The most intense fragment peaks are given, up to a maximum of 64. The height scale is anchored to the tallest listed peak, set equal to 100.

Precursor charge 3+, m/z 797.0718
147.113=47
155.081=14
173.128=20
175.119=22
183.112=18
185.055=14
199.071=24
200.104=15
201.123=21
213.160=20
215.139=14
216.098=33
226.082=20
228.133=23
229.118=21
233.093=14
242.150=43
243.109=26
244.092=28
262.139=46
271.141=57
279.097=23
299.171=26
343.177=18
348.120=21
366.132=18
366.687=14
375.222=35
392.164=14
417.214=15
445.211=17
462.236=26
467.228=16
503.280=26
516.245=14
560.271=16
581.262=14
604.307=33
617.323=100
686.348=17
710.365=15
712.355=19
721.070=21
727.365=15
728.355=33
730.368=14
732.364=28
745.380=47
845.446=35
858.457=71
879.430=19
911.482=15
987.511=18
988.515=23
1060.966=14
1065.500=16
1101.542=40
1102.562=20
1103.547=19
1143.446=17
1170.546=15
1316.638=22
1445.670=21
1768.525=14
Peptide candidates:
1. AAQYGLQLVESQNELQNQLDK [almost certain]
Modifications: none; Molecular formula: C102H165N29O37; Calculated monoisotopic mass: 2388.1921 Da; Precursor error: +0.6 ppm; Explained intensity: 59%; Cleavages seen: 15 of 20; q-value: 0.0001; Protein's organism: Homo sapiens; Residues the ladder does not order: A1-Q3, Y4-L6, S11-Q12
Labelled peaks: 147.113 y1, 200.104 AQ internal, 201.123 VE-CO internal, 213.160 LV internal, 216.098 SQ internal, 226.082 NE-H2O internal, 229.118 VE internal, 242.150 LQ internal, 243.109 QN internal, 244.092 NE internal, 262.139 y2, 271.141 b3, 299.171 GLQ internal, 375.222 y3, 503.280 y4, 604.307 b6, 617.323 y5, 727.365 y6-H2O, 728.355 y6-NH3, 732.364 b7, 745.380 y6, 845.446 b8, 858.457 y7, 987.511 y8, 1101.542 y9, 1316.638 y11, 1445.670 y12

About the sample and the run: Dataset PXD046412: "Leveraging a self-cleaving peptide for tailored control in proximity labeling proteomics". This one is from Homo sapiens. Recorded for this sample: material: cells; extract: streptavidin pull-down of biotinylated proteins. The enzyme used for digestion was trypsin. Instrument for these spectra: Q Exactive HF. Charge deconvolution was applied to those fragments whose charge was readable.